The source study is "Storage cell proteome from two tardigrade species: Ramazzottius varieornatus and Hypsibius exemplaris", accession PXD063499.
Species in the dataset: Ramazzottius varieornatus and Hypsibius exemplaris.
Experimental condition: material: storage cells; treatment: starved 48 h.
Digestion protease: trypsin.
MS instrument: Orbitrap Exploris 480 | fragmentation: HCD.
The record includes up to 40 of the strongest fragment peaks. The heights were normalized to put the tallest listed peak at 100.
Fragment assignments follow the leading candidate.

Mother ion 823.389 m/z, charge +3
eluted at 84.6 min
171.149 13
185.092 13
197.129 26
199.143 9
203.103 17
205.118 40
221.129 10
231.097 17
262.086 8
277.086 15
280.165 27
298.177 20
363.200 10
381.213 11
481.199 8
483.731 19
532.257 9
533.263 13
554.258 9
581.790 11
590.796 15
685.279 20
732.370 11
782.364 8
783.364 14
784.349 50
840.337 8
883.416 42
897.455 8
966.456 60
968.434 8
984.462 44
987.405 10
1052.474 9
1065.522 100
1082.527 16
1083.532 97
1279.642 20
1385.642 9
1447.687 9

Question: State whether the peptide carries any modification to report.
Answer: Yes. Modification(s): oxidation on M20.

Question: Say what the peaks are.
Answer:
* 205.118 = y2 +SV
* 481.199 = y4 +M(ox)E
* 840.337 = y8
* 987.405 = y9 +F
* 231.097 = b2 +TE
* 685.279 = b6
* 784.349 = b7 +V
* 883.416 = b8 +V
* 984.462 = b9 +T
* 1083.532 = b10 +V
* 590.796 = b11^2 +P
* 1279.642 = b12 +V
* 966.456 = b9-H2O
* 483.731 = b9-H2O^2
* 1065.522 = b10-H2O
* 533.263 = b10-H2O^2
* 581.790 = b11-H2O^2
* 732.370 = b14-H2O^2
* 203.103 = a2
* 171.149 = internal VV-CO
* 197.129 = internal VP
* 199.143 = internal VV
* 262.086 = internal NM(ox)
* 277.086 = internal M(ox)E
* 280.165 = internal TVP-H2O
* 298.177 = internal TVP

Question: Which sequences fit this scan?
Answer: TESETHVVTVPVTTFGSTNM(ox)ESV
How sure: confident, 99%

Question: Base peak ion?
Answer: m/z 1065.522 is assigned as b10-H2O, that is, the first 10 residues (TESETHVVTV), charge 1+ after loss of water.